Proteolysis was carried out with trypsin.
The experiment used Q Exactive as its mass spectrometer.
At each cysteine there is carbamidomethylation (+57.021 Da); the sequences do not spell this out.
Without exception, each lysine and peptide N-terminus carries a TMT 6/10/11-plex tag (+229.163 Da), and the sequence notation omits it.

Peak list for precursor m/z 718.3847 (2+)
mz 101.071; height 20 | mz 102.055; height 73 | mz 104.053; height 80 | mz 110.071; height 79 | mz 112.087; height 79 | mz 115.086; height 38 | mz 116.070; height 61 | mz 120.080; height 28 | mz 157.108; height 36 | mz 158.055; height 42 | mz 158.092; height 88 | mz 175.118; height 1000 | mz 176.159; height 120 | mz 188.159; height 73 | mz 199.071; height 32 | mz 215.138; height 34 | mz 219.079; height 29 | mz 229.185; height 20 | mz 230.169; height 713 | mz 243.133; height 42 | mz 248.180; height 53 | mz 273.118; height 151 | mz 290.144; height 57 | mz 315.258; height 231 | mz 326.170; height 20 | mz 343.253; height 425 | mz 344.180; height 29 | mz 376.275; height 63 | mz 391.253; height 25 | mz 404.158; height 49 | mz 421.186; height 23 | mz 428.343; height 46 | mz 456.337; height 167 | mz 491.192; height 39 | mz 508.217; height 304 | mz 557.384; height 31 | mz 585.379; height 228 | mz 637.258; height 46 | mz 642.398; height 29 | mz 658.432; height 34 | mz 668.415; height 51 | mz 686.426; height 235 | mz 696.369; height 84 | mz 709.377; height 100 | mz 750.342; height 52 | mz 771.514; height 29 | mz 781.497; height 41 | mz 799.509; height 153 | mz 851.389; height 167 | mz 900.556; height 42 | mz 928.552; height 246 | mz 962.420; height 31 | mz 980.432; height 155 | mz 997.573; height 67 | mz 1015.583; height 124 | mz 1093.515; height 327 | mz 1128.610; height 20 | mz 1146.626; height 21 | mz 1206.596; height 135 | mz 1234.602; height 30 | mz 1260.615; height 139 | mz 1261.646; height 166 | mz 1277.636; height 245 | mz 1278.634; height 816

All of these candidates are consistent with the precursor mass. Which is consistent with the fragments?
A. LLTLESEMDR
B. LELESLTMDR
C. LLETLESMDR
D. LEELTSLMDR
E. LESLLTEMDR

C, that is, LLETLESMDR.

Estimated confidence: 0.99
Explained peaks: y1 = 175.118 | whole tag = 230.169 | b1 = 343.253 | y9 = 1093.515 | y4 = 508.217 | b6 = 928.552 | b4 = 686.426 | a1 = 315.258 | b3 = 585.379 | y7 = 851.389 | b2 = 456.337 | b9 = 1261.646 | y8 = 980.432 | b5 = 799.509 | y2-NH3 = 273.118 | b7 = 1015.583 | precursor-H2O(2+) = 709.377 | y1-NH3 = 158.092 | Imm-M = 104.053 | Imm-R-NH3 = 112.087 | Imm-E = 102.055 | b7-H2O = 997.573 | y2 = 290.144 | y6 = 750.342 | b4-H2O = 668.415 | y3-NH3 = 404.158 | a2 = 428.343 | y5 = 637.258 | LE internal = 243.133 | a6 = 900.556 | b5-H2O = 781.497 | y4-NH3 = 491.192 | y1-H2O = 157.108 | a4 = 658.432 | TL internal = 215.138 | y8-H2O = 962.420 | a3 = 557.384 | a5 = 771.514 | SM internal = 219.079 | LET internal = 344.180 | y3 = 421.186 | b8 = 1146.626 | LET-H2O internal = 326.170 | b8-H2O = 1128.610